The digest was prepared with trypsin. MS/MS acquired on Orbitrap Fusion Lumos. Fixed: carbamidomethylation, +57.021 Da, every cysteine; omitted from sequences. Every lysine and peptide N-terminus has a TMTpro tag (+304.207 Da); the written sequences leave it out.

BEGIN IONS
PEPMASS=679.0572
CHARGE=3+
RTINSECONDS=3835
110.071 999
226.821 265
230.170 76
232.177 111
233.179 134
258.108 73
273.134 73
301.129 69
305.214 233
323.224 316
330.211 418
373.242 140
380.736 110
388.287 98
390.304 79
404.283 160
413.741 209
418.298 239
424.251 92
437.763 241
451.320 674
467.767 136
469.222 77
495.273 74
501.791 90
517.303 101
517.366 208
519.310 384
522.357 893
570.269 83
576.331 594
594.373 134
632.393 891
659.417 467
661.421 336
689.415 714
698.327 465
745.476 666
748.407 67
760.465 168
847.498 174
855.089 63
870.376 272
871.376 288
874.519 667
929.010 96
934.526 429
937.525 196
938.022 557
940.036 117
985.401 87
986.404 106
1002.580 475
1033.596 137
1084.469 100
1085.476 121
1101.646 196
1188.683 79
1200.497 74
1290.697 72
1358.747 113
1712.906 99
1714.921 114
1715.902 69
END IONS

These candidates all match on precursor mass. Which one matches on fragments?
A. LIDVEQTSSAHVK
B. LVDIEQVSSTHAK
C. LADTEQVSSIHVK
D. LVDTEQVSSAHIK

Final answer: B, LVDIEQVSSTHAK. The b and y ion matches total 8 for A, 21 for B, 2 for C and 4 for D.

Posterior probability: 99%
Identified fragments:
ion	m/z
imm H	110.071
int. EQ	258.108
intact tag	305.214
y3 2+	330.211
y4 2+	380.736
a1	390.304
b1	418.298
y5 2+	424.251
y1	451.320
y6 2+	467.767
y7 2+	517.303
b2	517.366
y2	522.357
b3	632.393
y3	659.417
b4	745.476
b11-H2O 2+	748.407
y4	760.465
y5	847.498
b5	874.519
y6	934.526
b6	1002.580
y7	1033.596
b7	1101.646
b8	1188.683
y9	1290.697
b10-H2O	1358.747